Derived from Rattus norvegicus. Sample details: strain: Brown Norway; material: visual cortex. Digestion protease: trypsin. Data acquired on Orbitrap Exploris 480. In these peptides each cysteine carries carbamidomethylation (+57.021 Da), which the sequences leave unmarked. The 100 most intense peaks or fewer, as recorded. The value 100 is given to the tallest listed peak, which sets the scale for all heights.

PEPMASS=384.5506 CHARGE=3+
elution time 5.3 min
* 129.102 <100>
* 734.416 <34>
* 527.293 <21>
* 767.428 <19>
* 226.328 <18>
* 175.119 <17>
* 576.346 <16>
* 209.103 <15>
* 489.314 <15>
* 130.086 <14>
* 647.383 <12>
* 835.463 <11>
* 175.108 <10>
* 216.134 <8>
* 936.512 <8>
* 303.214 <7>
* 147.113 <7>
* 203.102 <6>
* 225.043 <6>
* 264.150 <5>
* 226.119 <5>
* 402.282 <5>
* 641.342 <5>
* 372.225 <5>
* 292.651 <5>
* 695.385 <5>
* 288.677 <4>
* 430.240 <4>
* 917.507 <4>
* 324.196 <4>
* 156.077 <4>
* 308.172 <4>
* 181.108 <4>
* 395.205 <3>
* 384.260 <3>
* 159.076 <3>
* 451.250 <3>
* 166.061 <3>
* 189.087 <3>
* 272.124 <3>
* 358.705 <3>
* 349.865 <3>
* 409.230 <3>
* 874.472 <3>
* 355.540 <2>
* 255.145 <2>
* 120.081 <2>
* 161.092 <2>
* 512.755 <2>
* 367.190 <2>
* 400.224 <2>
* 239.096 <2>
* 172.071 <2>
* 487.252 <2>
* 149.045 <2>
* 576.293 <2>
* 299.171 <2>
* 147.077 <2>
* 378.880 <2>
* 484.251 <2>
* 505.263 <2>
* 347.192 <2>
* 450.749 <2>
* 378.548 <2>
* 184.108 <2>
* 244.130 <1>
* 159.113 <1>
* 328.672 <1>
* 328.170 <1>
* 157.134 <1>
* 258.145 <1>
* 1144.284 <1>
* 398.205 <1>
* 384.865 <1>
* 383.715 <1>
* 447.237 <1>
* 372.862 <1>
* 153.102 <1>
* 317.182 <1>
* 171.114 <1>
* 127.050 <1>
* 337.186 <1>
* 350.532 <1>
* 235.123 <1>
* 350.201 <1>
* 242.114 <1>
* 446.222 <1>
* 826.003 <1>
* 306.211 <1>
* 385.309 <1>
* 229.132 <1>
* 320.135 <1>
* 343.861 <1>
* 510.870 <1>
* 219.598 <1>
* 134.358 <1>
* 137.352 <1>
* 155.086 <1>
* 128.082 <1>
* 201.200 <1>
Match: SKTTSASSVKR (prob. 99%)
PTMs: none | Precursor mass error: -0.5 ppm | Intensity explained: 31% | Backbone bonds with an ion: 10 of 10 | Protein: Microtubule-associated protein 4 (Map4, Q5M7W5) | Protein's organism: Rattus norvegicus | Stretches of unproven order: none
Fragment assignments: 734.416 is y7; 175.119 is y1; 576.346 is y5; 489.314 is y4; 647.383 is y6; 835.463 is y8; 216.134 is b2; 936.512 is y9; 303.214 is y2; 402.282 is y3; 288.677 is y5++; 324.196 is y6++; 358.705 is y7-H2O++; 409.230 is y8-H2O++; 355.540 is y10+++; 487.252 is b5-H2O; 576.293 is b6; 299.171 is b3-H2O; 378.880 is parent-NH3+++; 505.263 is b5; 378.548 is parent-H2O+++; 244.130 is b5-H2O++; 317.182 is b3